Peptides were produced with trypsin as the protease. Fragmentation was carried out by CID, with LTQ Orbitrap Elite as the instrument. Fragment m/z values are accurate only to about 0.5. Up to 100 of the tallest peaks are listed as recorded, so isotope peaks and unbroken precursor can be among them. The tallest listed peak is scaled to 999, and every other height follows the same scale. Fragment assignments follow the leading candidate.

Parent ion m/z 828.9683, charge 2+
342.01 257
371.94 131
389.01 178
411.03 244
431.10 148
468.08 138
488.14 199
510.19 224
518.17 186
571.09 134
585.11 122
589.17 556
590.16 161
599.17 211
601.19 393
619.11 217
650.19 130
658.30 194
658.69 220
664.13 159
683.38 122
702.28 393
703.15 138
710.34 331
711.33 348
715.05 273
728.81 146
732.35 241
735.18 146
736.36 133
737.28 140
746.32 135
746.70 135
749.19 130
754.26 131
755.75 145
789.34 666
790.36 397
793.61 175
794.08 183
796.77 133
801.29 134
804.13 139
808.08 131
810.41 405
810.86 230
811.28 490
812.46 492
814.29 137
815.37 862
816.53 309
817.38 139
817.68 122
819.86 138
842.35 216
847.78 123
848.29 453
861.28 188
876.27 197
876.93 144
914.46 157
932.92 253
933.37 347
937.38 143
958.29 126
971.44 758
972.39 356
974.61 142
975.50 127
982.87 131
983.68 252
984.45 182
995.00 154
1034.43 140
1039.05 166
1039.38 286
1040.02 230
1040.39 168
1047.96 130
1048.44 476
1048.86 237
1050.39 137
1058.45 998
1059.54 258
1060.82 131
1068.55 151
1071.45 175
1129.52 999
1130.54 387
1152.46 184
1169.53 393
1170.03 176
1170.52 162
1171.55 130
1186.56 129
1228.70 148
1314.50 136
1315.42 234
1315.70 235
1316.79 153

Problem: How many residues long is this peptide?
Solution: The peptide has 16 residues.

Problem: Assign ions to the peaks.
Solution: y3 = 431.10, y5 = 589.17, y6 = 702.28, y7 = 815.37, y8 = 914.46, y9 = 971.44, y10 = 1058.45, y11 = 1129.52, y12 = 1228.70, y13 = 1315.70, y14^2 = 715.05, b3 = 342.01, b6 = 599.17, b9 = 842.35, b11 = 1068.55, b4-H2O = 411.03, b5-H2O = 510.19, b10-H2O = 937.38, a7 or y13^2 = 658.30, precursor-H2O^2 = 819.86, y5 iso1 = 590.16, y6 iso1 = 703.15, y7 iso1 = 816.53, y9 iso1 = 972.39, y10 iso1 = 1059.54, y11 iso1 = 1130.54, y13 iso1 = 1316.79

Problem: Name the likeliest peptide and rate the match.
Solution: DILSVASGVIIGTHFK
Chance of being right: 99%

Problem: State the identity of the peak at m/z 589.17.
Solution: m/z 589.17 is assigned as y5, that is, the last 5 residues (GTHFK), charge 1+.

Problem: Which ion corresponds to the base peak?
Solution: The identity of the m/z 1129.52 peak is y11: the last 11 residues (ASGVIIGTHFK), charge 1+.

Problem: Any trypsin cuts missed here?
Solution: Count: 0.